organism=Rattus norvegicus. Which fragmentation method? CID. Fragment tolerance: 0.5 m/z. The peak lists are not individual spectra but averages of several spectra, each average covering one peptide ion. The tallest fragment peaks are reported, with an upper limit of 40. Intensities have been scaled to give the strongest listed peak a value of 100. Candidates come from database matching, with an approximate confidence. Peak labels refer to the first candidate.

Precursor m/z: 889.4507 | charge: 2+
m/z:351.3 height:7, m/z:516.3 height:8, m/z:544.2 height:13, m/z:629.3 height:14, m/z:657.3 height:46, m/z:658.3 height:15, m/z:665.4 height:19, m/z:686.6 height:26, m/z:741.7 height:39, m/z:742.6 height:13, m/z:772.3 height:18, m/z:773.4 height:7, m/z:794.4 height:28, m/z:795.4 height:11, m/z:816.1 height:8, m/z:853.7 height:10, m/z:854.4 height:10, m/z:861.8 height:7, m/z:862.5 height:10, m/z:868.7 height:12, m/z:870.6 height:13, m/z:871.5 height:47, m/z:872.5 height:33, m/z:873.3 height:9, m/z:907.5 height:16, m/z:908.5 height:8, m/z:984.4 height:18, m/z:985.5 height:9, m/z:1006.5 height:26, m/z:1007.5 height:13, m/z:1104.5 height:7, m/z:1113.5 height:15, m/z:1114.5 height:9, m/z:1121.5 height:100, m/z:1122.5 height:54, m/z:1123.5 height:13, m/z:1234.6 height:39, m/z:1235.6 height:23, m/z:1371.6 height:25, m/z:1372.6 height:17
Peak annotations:
y3 +GFK 351.3
y6 +NSL 665.4
y7 +E 794.4
y8 +L 907.5
y9 +V 1006.5
y10 +D 1121.5
y11 +I 1234.6
y12 +H 1371.6
y12(2+) 686.6
y14(2+) +MQ 816.1
b4 544.2
b5 +I 657.3
b6 +D 772.3
b7 +V 871.5
b8 +L 984.4
b9 +E 1113.5
y10-NH3 1104.5
b7-NH3 854.4
a4 516.3
a5 629.3
b5 M+1 658.3
b6 M+1 773.4
y7 M+1 795.4
b7 M+1 872.5
y8 M+1 908.5
b8 M+1 985.5
y9 M+1 1007.5
b9 M+1 1114.5
y10 M+1 1122.5
y11 M+1 1235.6
y12 M+1 1372.6
Call: FMQHIDVLENSLGFK (very strong, 99%)
Modifications: none; Formula: C81H124N20O23S; Share of listed intensity explained: 84%; Protein: Major urinary protein (P02761); Residues: 60-74; Protein's organism: Rattus norvegicus